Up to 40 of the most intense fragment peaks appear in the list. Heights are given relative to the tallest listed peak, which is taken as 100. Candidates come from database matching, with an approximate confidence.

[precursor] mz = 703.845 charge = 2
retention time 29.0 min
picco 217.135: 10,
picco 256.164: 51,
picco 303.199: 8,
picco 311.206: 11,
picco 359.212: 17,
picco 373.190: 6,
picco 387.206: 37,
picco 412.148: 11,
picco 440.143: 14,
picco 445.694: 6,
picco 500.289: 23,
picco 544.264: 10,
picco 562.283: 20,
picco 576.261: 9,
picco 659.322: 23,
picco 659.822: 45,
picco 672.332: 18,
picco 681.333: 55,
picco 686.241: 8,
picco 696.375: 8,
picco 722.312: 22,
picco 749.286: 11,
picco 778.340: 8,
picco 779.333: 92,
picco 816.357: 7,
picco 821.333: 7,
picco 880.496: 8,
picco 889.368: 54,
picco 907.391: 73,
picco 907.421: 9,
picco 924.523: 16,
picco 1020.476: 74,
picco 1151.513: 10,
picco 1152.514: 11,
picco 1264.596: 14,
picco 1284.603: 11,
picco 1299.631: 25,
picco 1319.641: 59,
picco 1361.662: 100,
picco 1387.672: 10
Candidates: {"AALMIQGC(+57.02)GSDVGK": "99%"}
Explained intensity: 48% | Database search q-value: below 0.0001 | From protein: Cobyric acid synthase (cobQ, A0A0H3C8A6) | Residues: 2-15 | Organism: Caulobacter vibrioides | Neutral mass: 1405.675 Da | Residues the ladder does not order: G9-D11, V12-K14
Matched peaks:
ion	m/z
y_8	779.333
y_10	1020.476
y_9	907.391
b_3	256.164
b_4	387.206
b_5	500.289
y_13-H2O^2	659.322
y_7	722.312
y_6	562.283
a_4	359.212
y_12	1264.596
y_11+i	1152.514
y_11	1151.513
y_11^2	576.261
y_3	303.199
internal-MIQ	373.190

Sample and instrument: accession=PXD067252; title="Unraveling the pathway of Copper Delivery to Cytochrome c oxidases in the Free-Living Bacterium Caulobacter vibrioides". The sample was obtained from Caulobacter vibrioides NA1000. Experimental condition: strain: NA1000; material: whole cells. Digested with trypsin. Data acquired on timsTOF Pro.